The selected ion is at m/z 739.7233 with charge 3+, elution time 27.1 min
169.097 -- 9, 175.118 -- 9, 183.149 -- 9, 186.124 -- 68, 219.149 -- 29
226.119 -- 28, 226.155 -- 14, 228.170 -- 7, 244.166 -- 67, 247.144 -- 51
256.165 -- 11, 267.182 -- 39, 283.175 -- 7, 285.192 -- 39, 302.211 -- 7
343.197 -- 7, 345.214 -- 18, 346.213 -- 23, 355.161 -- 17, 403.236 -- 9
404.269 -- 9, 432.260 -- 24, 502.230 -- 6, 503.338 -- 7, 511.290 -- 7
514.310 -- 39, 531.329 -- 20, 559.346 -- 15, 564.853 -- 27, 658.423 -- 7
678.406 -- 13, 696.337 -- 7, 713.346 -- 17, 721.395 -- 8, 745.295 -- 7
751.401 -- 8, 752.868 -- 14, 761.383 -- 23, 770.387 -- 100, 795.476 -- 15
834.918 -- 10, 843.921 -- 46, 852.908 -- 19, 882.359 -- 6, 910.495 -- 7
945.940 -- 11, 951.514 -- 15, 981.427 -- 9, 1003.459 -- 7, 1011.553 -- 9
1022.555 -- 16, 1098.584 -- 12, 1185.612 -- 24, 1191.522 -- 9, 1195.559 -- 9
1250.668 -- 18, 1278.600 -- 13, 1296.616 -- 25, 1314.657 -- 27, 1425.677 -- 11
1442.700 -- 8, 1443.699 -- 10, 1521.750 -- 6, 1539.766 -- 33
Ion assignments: 244.17: y2 +PK | 345.21: y3 +T | 559.35: y5 +TL | 795.48: y7 +HV | 910.50: y8 +D | 1011.55: y9 +T | 1098.58: y10 +S | 1185.61: y11 +S | 1314.66: y12 +E | 1442.70: y13 +Q | 1539.77: y14 +P | 770.39: y14++ | 843.92: y15++ +F | 186.12: b2 +GK | 285.19: b3 +V | 432.26: b4 +F | 531.33: b5 +V | 678.41: b6 +F | 226.16: y2-H2O | 1425.68: y13-NH3 | 713.35: y13-NH3++ | 1521.75: y14-H2O | 761.38: y14-H2O++ | 834.92: y15-H2O++ | 169.10: b2-NH3 | 267.18: b3-H2O | 404.27: a4 | 503.34: a5 | 219.15: internal VF-CO | 226.12: internal PQ | 228.17: internal KV | 247.14: internal VF | 346.21: internal VFV | 355.16: internal PQE | 502.23: internal FPQE | 1443.70: y13 13C
Peptide: GKVFVFPQESSTDHVTLTPK
Probability: 0.99
PTMs: none
Calculated monoisotopic mass: 2216.1477 Da
Precursor error: +0.2 ppm
Explained intensity: 72%
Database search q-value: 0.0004
Measured neutral mass: 2216.148 Da
Order not fixed by the main ion series: G1-K2, H14-V15, T16-L17, P19-K20

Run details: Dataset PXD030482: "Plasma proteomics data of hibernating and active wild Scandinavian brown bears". The sample under study is from Ursus arctos arctos. Conditions of this sample: material: blood plasma (EDTA); extract: 50K MWCO filter permeate. The digest was prepared with trypsin. The mass spectrometer used was Q Exactive HF, with HCD as the fragmentation method.